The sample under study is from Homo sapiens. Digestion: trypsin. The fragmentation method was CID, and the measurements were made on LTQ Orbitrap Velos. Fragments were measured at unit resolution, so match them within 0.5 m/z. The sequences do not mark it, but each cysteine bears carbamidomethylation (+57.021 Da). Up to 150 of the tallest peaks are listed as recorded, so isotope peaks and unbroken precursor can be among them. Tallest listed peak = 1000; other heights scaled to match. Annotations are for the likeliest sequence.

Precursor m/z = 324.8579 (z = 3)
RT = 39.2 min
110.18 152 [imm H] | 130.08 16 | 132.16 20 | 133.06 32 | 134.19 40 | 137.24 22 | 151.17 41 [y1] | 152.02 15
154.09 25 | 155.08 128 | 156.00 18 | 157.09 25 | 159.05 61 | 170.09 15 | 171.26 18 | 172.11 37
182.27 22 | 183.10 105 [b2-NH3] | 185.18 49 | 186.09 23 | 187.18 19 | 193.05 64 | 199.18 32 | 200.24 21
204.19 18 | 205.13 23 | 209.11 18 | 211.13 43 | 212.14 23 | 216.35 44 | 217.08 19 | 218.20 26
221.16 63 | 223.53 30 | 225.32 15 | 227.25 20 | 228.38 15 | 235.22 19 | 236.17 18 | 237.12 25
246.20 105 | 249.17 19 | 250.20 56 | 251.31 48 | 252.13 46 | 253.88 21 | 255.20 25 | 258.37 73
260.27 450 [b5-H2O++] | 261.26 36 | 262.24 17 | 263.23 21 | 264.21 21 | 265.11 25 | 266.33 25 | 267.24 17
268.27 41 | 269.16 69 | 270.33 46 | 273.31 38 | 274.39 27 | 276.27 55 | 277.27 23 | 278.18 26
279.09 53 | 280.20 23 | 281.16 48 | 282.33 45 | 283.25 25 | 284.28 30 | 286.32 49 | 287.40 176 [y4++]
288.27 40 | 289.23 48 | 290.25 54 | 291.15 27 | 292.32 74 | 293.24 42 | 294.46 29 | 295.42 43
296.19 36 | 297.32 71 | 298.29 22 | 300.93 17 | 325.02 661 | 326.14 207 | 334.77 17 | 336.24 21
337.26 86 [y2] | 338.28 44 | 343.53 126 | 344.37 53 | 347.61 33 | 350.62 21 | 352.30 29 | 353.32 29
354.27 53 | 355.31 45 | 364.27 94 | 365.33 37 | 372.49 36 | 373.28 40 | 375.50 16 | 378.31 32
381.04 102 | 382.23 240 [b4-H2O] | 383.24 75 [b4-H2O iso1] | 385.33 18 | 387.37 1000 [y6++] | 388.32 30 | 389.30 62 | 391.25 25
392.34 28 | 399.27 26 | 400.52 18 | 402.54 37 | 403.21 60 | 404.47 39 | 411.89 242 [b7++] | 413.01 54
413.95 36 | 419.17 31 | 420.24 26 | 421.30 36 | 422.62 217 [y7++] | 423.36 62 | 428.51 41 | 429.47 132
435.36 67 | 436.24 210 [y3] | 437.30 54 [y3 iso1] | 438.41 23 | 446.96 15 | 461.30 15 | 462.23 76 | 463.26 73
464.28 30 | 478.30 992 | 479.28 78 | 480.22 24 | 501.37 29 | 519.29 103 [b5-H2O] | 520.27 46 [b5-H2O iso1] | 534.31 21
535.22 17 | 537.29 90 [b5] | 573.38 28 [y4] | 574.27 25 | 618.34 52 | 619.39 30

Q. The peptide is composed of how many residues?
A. A total of 8 residues.

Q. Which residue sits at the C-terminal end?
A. K, lysine.

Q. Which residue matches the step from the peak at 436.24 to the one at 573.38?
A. The difference is 137.14, which corresponds to histidine (H), residue mass 137.06.

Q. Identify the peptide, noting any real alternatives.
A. QASLHVWK(+4.03), probability 0.99

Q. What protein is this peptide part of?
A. Stalled ribosome sensor GCN1 (GCN1, Q92616), residues 1902 to 1909.

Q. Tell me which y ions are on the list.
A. y1, y2, y3, y4, y6 and y7.

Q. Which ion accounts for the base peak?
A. The ion y6++ gives the peak at m/z 387.37; it corresponds to the last 6 residues (SLHVWK), charge 2+.

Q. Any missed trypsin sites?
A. There are none.